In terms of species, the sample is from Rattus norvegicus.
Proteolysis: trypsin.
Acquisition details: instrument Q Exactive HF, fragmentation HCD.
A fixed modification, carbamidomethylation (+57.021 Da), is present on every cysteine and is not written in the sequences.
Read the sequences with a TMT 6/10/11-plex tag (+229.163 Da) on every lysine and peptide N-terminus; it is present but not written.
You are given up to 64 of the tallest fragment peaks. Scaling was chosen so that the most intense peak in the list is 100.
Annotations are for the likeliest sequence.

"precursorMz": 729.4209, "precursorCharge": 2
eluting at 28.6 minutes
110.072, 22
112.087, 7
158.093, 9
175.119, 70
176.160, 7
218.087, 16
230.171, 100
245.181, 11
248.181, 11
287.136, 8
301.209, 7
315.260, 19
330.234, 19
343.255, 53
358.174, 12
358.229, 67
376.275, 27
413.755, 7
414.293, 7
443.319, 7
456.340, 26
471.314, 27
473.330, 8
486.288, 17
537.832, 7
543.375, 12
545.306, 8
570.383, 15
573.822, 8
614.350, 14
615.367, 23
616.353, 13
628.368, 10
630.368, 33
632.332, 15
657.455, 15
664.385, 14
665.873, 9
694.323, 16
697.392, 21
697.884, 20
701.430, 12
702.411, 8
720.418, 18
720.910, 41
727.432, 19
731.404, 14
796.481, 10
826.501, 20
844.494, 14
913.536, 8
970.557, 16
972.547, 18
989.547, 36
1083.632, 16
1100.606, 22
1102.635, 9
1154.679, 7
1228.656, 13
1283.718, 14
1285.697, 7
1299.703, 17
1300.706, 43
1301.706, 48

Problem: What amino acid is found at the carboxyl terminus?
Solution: Arginine, written R.

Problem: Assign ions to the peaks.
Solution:
- 175.119: y1
- 545.306: y5
- 632.332: y6
- 731.404: y7
- 844.494: y8
- 972.547: y9
- 1100.606: y10
- 358.229: b1
- 486.288: b2
- 614.350: b3
- 727.432: b4
- 826.501: b5
- 913.536: b6
- 970.557: b7
- 1083.632: b8
- 1154.679: b9
- 1283.718: b10
- 158.093: y1-NH3
- 287.136: y2-NH3
- 358.174: y3-NH3
- 330.234: a1
- 720.418: p-H2O++
- 720.910: p-NH3++
- 112.087: immonium R-NH3
- 230.171: tag ion

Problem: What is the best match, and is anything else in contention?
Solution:
1. QQQLVSGLAER [almost certain, 99%]

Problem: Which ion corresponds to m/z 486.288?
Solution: The signal at m/z 486.288 is annotated b2: the first 2 residues (QQ), charge 1+.

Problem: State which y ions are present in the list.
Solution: y1, y5, y6, y7, y8, y9 and y10.

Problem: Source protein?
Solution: Formin-binding protein 4 (Fnbp4, A6HN70), residues 1034 to 1044.

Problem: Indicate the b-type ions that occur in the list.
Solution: b1, b2, b3, b4, b5, b6, b7, b8, b9 and b10.